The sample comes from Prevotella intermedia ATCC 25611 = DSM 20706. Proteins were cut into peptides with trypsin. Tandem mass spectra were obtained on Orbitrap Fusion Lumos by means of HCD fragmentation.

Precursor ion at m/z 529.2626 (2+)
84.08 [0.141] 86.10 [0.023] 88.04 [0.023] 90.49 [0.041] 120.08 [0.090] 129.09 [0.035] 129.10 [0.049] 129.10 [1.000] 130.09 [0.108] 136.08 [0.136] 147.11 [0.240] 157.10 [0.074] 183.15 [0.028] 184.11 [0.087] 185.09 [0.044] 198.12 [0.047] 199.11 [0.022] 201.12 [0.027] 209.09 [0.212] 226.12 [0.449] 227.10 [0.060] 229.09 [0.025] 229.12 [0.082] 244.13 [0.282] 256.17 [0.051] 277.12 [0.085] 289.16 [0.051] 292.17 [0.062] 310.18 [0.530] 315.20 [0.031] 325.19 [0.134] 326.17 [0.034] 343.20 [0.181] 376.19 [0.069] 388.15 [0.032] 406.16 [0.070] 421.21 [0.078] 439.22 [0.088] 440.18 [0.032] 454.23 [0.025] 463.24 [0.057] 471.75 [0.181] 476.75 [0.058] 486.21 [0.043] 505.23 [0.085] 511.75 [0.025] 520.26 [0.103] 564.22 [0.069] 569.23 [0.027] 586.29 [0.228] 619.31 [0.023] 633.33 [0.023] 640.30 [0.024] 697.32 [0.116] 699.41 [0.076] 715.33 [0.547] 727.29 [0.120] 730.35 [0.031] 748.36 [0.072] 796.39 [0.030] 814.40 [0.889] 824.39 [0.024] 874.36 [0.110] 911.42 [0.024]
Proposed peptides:
#1 DKVEFEYK (confidence 0.99)
Mods: none; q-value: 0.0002; Observed mass: 1056.511 Da; Stretches of unproven order: none
Fragment assignments:
84.08,immonium K-NH3
88.04,a1
120.08,immonium F
129.10,y1-H2O
130.09,y1-NH3
136.08,immonium Y
147.11,y1
201.12,internal-VE-CO
226.12,b2-H2O
227.10,b2-NH3
229.12,internal-VE
244.13,b2
277.12,internal-EF
292.17,y2-H2O
310.18,y2
315.20,a3
325.19,b3-H2O
326.17,b3-NH3
343.20,b3
376.19,internal-VEF
388.15,internal-EFE-H2O
406.16,internal-EFE
421.21,y3-H2O
439.22,y3
440.18,internal-FEY
454.23,b4-H2O
463.24,y7-NH3++
471.75,y7++
505.23,internal-VEFE
520.26,p-H2O++
569.23,internal-EFEY
586.29,y4
619.31,b5
697.32,y5-H2O
715.33,y5
730.35,b6-H2O
748.36,b6
796.39,y6-H2O
814.40,y6
911.42,b7